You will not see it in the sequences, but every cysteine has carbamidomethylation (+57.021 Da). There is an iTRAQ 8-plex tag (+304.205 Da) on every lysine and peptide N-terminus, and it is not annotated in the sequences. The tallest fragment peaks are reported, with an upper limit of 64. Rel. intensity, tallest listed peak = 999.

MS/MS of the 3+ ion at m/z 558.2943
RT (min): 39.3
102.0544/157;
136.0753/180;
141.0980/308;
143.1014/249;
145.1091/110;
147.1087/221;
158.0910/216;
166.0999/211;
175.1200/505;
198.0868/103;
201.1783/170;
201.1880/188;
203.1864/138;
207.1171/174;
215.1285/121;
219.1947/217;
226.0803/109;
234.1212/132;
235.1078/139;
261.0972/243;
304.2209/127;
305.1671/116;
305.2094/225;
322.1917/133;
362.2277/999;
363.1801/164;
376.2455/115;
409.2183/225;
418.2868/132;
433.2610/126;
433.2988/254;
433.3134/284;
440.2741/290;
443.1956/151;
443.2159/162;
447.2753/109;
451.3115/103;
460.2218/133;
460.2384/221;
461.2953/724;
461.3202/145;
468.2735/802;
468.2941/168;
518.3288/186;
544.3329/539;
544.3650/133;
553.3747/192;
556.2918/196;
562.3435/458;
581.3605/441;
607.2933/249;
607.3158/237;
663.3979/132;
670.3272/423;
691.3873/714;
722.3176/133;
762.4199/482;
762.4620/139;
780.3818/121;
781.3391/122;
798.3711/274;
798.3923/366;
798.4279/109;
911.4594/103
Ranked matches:
  YLLEQDFPGMR (confidence 0.99)
Modified residues: only the fixed ones
Chemical formula: C69[13C]7H117N18[15N]O21S
Precursor mass error: +0.8 ppm
Share of listed intensity explained: 25%
Cleavages seen: 7 of 10
Annotation: 175.1200 = y1, 363.1801 = y3, 460.2384 = y4, 607.2933 = y5, 722.3176 = y6, 468.2735 = b1, 581.3605 = b2, 158.0910 = y1-17, 443.2159 = y4-17, 440.2741 = a1, 553.3747 = a2, 102.0544 = imm. E, 136.0753 = imm. Y, 305.2094 = whole tag

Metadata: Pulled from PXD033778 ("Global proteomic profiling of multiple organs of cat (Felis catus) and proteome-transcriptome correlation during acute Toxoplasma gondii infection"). Sample from Felis catus. Conditions of this sample: time: 7 days post-infection. Digestion protease: trypsin. MS used: TripleTOF 5600.